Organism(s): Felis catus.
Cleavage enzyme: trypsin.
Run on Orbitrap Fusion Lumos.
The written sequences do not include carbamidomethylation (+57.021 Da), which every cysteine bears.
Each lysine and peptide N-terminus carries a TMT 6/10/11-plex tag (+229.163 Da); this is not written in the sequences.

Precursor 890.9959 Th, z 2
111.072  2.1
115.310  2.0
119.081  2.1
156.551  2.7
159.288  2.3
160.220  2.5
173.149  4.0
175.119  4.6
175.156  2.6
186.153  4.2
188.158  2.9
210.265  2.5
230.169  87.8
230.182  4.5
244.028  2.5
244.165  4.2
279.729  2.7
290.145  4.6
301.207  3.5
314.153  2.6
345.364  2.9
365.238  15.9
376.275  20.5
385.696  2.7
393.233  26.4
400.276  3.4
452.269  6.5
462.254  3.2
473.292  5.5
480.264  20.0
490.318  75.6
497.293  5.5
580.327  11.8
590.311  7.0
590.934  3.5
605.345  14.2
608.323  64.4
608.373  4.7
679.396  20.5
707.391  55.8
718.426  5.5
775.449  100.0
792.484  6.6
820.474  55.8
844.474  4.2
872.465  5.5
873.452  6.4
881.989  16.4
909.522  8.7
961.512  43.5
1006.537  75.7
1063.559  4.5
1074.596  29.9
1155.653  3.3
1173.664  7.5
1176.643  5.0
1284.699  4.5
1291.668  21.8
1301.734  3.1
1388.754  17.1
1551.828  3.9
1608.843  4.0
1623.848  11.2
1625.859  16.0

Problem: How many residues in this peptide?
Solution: Residue count: 12.

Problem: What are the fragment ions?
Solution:
775.449  y5+
230.169  tag ion
1006.537  b7+
490.318  y2+
608.323  b3+
707.391  b4+
820.474  b5+
961.512  y7+
1074.596  y8+
393.233  b1+
1291.668  b10+
376.275  y1+
679.396  a4+
480.264  b2+
1388.754  y11+
881.989  p-H2O++
365.238  a1+
605.345  y3+
580.327  a3+
1173.664  y9+
590.311  b3-H2O+
792.484  a5+
452.269  a2+
873.452  y6-NH3+
473.292  y2-NH3+
872.465  y6-H2O+
718.426  y4+
1176.643  b9+
1063.559  b8+
1284.699  y10-NH3+
1155.653  y9-H2O+
462.254  b2-H2O+
1301.734  y10+

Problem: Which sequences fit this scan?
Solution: YSQVLADGLDNK [0.99]

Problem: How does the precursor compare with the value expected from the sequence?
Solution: A theoretical m/z of 890.9959 puts the error at 0.0 ppm.

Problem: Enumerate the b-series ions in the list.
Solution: b1, b2, b3, b4, b5, b7, b8, b9 and b10.

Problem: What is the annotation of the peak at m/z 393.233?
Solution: The m/z 393.233 peak is b1+, meaning the first residue (Y), charge 1+.

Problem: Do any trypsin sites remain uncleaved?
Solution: The peptide contains none.